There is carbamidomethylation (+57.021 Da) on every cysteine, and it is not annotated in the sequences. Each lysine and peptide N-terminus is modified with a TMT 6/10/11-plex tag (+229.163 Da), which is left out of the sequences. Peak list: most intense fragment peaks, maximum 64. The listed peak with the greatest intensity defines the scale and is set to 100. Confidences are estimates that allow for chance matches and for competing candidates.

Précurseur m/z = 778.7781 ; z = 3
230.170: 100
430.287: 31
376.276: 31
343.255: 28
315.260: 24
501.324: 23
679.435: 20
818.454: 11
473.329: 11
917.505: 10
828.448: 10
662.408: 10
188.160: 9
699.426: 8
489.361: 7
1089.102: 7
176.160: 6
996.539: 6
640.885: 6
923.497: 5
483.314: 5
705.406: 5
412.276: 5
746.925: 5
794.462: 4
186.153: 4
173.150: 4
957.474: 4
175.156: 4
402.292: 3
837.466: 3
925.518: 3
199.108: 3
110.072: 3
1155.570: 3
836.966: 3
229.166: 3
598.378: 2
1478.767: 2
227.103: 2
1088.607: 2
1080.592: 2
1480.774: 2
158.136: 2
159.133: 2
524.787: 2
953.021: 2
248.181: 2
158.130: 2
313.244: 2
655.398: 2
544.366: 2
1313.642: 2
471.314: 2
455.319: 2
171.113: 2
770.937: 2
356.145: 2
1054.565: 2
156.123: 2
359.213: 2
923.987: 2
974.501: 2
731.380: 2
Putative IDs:
- ISAPTPEEKEDW(+3.99)IK (90%)
Modifications: oxidation to kynurenine on W12
Chemical formula: C97[13C]12H175N20[15N]3O32
Bond coverage: 12 of 13
Measured neutral mass: 2333.312 Da
Order not shown by the fragments: P6-E7
Annotation:
m/z 171.113: int(PT-CO)
m/z 199.108: int(PT)
m/z 227.103: int(PE)
m/z 230.170: intact tag
m/z 315.260: a1
m/z 343.255: b1
m/z 356.145: int(PEE)
m/z 376.276: y1
m/z 402.292: a2
m/z 412.276: b2-H2O
m/z 430.287: b2
m/z 473.329: a3
m/z 483.314: b3-H2O
m/z 489.361: y2
m/z 501.324: b3
m/z 598.378: b4
m/z 640.885: y6 2+
m/z 662.408: y3-NH3
m/z 679.435: y3
m/z 699.426: b5
m/z 705.406: y7 2+
m/z 731.380: int(EKED)
m/z 770.937: b10 2+
m/z 794.462: y4
m/z 818.454: y9 2+
m/z 828.448: b11 2+
m/z 917.505: y11 2+
m/z 923.497: y5
m/z 925.518: b7
m/z 953.021: y12 2+
m/z 957.474: int(PEEKED)
m/z 996.539: y13 2+
m/z 1054.565: b8

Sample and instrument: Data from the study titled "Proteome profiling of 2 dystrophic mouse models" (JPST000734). This sample is of Mus musculus origin. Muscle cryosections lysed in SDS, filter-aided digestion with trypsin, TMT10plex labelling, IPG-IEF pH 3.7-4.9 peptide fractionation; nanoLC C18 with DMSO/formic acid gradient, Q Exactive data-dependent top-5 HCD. Digestion of the proteins employed trypsin. Fragmentation by HCD; spectra measured on Q Exactive.